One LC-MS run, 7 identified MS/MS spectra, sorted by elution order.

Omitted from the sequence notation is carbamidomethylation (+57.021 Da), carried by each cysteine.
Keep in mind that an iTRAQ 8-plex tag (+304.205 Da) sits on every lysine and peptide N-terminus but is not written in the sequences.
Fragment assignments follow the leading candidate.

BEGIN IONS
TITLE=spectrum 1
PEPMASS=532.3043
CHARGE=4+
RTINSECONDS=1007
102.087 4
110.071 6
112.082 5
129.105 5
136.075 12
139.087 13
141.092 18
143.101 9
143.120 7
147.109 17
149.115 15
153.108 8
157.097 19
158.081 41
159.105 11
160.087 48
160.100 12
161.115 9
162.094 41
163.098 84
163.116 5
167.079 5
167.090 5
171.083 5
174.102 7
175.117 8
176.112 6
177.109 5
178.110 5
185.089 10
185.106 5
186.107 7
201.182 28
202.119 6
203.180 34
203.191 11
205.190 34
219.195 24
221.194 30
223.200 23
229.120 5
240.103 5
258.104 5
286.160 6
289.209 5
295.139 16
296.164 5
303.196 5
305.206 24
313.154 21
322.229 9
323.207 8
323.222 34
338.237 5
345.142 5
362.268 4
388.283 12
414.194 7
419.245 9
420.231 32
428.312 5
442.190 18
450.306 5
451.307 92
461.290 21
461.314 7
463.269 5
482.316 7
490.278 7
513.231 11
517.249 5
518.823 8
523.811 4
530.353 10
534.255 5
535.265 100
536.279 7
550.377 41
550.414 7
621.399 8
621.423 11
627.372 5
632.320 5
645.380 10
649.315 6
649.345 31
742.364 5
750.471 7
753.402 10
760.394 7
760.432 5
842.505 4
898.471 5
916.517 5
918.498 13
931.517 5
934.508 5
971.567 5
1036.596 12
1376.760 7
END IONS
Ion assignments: b2-H2O = 517.249 | b4-H2O(2+) = 523.811 | b2 = 535.265 | y2 = 550.377 | y3 = 621.423 | b3 = 632.320 | y4 = 750.471 | b8(2+) = 753.402 | b7 = 1376.760
Matches:
  DDPKPSQEAVK, fairly confident

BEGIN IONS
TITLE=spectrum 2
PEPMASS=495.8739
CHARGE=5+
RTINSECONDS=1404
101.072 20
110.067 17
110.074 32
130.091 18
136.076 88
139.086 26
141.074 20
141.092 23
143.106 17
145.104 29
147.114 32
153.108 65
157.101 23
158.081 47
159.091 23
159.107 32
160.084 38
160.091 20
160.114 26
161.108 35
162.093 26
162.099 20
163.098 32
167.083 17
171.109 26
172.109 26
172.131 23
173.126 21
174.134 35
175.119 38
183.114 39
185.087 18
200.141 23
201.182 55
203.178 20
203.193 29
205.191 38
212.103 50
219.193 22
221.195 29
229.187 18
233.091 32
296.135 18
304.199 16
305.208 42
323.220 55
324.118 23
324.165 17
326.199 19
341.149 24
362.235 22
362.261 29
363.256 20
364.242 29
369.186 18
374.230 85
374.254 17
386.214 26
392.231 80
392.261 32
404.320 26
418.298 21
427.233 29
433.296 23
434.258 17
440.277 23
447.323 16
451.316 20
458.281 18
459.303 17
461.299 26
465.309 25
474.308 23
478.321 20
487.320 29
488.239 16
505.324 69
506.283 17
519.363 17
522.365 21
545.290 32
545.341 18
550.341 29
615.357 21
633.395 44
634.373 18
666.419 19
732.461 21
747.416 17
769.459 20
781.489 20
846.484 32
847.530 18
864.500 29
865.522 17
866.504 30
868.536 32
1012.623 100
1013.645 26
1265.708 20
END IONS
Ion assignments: immonium Q = 101.072 | immonium Y = 136.076 | y1 = 175.119 | y3-NH3 = 369.186 | y3 = 386.214 | y5(2+) = 458.281 | b2-H2O = 487.320 | b2 = 505.324 | b3 = 633.395 | b4 = 732.461 | b5 = 846.484 | y6 = 1012.623
Matches:
  SIQVNYNPNEPPKPNR, confident

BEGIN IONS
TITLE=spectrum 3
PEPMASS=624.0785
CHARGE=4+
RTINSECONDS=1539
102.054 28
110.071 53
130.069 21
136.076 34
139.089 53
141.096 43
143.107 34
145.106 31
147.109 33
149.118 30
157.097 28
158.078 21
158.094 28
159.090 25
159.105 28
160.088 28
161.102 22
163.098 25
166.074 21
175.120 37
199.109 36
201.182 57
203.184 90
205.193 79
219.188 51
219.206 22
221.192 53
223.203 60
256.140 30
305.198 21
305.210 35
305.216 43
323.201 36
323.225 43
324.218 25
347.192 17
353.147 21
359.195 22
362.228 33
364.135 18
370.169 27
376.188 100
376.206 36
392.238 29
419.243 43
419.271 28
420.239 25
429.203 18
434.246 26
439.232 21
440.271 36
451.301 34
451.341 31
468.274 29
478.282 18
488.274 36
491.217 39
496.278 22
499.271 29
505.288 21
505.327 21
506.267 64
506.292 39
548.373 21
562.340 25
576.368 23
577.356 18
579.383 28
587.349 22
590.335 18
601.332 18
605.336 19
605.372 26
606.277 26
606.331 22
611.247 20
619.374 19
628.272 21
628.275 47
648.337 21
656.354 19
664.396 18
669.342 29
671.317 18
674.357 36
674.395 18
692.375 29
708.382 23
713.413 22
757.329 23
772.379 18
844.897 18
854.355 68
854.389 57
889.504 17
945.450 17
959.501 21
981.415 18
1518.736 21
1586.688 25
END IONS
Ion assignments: immonium E = 102.054 | immonium H = 110.071 | y1-NH3 = 158.094 | immonium W = 159.090 | y3(2+) = 160.088 | y1 = 175.120 | whole tag = 305.210 | y4 = 376.188 | a2 = 478.282 | b2-H2O = 488.274 | y5 = 491.217 | b2 = 506.292 | a3 = 577.356 | b3-H2O = 587.349 | y6-NH3 = 611.247 | y6 = 628.275 | b4 = 692.375 | y7 = 757.329 | y12(2+) = 844.897 | y8 = 854.389
Matches:
  NSVSLSWEKPEHDGGSR, confident

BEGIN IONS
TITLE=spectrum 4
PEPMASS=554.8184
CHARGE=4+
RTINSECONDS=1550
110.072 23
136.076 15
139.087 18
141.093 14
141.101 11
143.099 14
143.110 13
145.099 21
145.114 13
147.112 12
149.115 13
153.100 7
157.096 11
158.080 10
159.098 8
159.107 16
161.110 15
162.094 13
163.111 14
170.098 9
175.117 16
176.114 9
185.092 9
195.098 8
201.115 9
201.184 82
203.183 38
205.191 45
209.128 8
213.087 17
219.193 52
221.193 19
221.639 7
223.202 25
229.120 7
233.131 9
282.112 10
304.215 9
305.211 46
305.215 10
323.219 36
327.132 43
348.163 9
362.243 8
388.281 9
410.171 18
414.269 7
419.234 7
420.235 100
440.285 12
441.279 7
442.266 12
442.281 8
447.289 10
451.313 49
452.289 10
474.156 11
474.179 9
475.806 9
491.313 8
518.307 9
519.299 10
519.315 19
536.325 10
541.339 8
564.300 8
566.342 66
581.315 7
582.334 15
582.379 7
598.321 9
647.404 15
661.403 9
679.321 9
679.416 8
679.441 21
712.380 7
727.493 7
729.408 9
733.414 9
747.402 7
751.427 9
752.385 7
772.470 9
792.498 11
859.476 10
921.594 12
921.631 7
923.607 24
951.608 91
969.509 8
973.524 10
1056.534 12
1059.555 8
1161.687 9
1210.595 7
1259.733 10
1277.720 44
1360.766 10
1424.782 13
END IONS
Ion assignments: whole tag = 305.211 | b1 = 420.235 | y1 = 451.313 | a2 = 491.313 | b2 = 519.315 | y2 = 566.342 | b5(2+) = 582.334 | y3-H2O = 661.403 | y3 = 679.441 | y4 = 792.498 | a3 = 923.607 | b3 = 951.608 | b6-H2O = 1259.733 | b6 = 1277.720 | b7-CH4SO = 1360.766 | b7 = 1424.782
Matches:
  DVKPDNM[+15.9949]LLDK, confident

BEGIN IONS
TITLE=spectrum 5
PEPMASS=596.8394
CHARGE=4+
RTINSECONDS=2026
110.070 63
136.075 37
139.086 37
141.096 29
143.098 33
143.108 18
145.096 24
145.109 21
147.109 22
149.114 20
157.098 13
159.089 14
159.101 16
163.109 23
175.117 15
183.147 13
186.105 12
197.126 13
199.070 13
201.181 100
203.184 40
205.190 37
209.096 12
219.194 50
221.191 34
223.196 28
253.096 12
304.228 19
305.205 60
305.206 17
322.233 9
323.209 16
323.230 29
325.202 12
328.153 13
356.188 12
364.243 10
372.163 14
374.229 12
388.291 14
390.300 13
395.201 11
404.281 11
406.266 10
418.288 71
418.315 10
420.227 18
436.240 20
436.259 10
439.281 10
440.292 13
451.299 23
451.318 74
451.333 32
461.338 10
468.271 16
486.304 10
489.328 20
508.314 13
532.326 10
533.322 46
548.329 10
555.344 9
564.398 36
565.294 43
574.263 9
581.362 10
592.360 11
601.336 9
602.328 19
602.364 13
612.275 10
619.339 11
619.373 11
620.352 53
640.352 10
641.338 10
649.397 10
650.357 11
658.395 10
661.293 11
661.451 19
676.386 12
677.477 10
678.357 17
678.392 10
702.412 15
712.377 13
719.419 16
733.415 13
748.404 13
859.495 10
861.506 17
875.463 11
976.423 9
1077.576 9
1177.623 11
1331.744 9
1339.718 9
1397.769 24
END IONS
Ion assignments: immonium H = 110.070 | a1 = 390.300 | y1 = 451.318 | b2 = 533.322 | y2 = 564.398 | a3 = 592.360 | b3 = 620.352 | y3 = 677.477 | b5 = 861.506 | b7 = 1077.576
Matches:
  LDSLQDTGIDHHALLK, fairly confident

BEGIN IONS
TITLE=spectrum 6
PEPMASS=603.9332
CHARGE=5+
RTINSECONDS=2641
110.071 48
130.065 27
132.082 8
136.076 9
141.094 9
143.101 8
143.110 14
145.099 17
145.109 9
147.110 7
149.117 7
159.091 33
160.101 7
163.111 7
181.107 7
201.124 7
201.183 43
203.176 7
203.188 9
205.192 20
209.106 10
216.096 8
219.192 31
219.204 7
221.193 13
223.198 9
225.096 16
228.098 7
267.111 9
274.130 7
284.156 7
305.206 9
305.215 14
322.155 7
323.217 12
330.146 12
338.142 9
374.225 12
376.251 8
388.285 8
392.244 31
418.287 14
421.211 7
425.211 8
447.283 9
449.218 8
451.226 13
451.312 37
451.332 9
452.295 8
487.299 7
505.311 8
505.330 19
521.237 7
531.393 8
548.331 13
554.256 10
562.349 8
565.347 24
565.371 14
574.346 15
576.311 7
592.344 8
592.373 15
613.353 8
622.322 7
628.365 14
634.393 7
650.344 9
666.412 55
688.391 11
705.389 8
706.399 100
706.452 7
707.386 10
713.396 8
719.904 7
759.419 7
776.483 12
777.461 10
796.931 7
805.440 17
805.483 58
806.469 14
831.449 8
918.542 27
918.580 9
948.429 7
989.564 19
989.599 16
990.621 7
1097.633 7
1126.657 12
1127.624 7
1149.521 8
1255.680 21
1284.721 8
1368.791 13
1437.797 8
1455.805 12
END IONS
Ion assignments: immonium H = 110.071 | immonium W = 159.091 | LS internal = 201.124 | TN internal = 216.096 | HE internal = 267.111 | whole tag = 305.215 | b1 = 392.244 | ISHS internal = 425.211 | y1 = 451.312 | b2 = 505.330 | y2-NH3 = 548.331 | y2 = 565.371 | b3-H2O = 574.346 | y3 = 666.412 | b4-H2O = 688.391 | b4 = 706.399 | b11-NH3(2+) = 719.904 | b12(2+) = 796.931 | b5 = 805.483 | b13-H2O(2+) = 831.449 | b6 = 918.542 | b7 = 989.599 | b8 = 1126.657 | b9 = 1255.680 | b10 = 1368.791 | b11-H2O = 1437.797 | b11 = 1455.805
Matches:
  SLSNVIAHEISHSWTGNLVTNK, confident

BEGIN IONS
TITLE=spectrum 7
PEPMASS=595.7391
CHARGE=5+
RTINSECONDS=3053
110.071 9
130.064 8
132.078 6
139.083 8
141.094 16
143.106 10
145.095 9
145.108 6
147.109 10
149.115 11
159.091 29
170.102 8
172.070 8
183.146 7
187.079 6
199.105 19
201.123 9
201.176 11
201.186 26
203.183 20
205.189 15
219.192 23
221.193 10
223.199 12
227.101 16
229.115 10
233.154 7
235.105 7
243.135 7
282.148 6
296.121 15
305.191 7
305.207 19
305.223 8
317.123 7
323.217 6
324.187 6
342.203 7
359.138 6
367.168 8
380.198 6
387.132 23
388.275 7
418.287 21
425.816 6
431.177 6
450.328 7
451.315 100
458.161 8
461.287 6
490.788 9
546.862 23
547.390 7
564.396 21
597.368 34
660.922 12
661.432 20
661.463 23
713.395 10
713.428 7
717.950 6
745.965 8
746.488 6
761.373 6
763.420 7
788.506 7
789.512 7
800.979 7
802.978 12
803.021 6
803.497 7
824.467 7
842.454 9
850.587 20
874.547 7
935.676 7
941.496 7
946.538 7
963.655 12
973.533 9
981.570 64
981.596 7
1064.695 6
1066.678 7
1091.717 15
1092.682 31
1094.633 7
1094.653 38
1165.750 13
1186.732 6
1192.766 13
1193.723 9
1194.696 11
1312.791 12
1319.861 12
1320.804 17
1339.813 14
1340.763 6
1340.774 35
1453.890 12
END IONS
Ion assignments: b1 = 418.287 | y1 = 451.315 | b4(2+) = 546.862 | b6(2+) = 660.922 | y3 = 713.428 | b8(2+) = 745.965 | b9(2+) = 802.978 | y4 = 842.454 | b2 = 850.587 | a3 = 935.676 | b6 = 1320.804
Matches:
  LKLEVELGNMQGLVEDFK, fairly confident

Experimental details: This sample is of Felis catus origin. Experimental condition: time: 7 days post-infection. Peptides were produced with trypsin as the protease. These spectra were measured on TripleTOF 5600.